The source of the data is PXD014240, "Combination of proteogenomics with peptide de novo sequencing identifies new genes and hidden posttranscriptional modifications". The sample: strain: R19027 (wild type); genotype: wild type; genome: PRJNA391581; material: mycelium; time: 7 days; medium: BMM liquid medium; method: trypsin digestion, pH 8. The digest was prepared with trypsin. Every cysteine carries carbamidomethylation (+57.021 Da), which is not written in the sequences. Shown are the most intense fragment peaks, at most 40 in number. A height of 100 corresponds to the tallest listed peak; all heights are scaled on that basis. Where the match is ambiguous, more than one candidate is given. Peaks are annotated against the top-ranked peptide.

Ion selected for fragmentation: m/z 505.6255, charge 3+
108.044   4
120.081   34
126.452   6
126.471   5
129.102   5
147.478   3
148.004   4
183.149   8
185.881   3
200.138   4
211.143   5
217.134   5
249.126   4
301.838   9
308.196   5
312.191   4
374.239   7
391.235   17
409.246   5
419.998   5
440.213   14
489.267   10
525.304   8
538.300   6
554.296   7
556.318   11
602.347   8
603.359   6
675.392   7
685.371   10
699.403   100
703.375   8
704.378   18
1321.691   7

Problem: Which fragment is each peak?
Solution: 374.239 y3, 489.267 y4, 602.347 y5, 699.403 y6, 556.318 b5, 703.375 b6, 129.102 y1-H2O, 675.392 y12-H2O²⁺, 538.300 b5-H2O, 685.371 b6-H2O, 217.134 a2, 183.149 internal PL-CO, 211.143 internal PL, 308.196 internal PPL, 312.191 internal PLT, 409.246 internal PPLT, 440.213 internal PLDN, 120.081 imm. F

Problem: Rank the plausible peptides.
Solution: FPPLTFIPLDNIK
Certainty: 0.99

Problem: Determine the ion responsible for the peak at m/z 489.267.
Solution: m/z 489.267: y4, the last 4 residues (DNIK), charge 1+.

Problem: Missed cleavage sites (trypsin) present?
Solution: There are none.